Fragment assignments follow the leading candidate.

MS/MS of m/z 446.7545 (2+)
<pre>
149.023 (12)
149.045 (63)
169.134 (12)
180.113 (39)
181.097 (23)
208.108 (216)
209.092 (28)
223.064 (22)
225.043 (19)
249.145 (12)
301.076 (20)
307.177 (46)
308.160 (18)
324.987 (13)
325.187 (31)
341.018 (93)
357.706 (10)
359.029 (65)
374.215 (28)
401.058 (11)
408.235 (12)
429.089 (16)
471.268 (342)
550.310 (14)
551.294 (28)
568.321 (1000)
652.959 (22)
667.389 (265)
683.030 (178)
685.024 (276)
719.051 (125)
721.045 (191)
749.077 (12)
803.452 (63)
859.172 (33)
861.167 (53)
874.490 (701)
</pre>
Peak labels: y4 at 374.215, y5 at 471.268, y6 at 568.321, y7 at 667.389, b3 at 325.187, b8 at 803.452, y6-17 at 551.294, b2-18 at 208.108, b2-17 at 209.092, b3-18 at 307.177, b3-17 at 308.160, b7-18^2 at 357.706, int(PPGR) at 408.235
Best candidate: QPVPPGRAA
Probability correct: 0.99
Monoisotopic mass: 891.4926 Da
Backbone bonds with an ion: 5 of 8
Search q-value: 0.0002
Organism: Homo sapiens
Neutral mass: 891.494 Da

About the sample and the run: The biological source of the sample is Homo sapiens. Digestion enzyme: none used. The spectra were recorded on Orbitrap Ascend.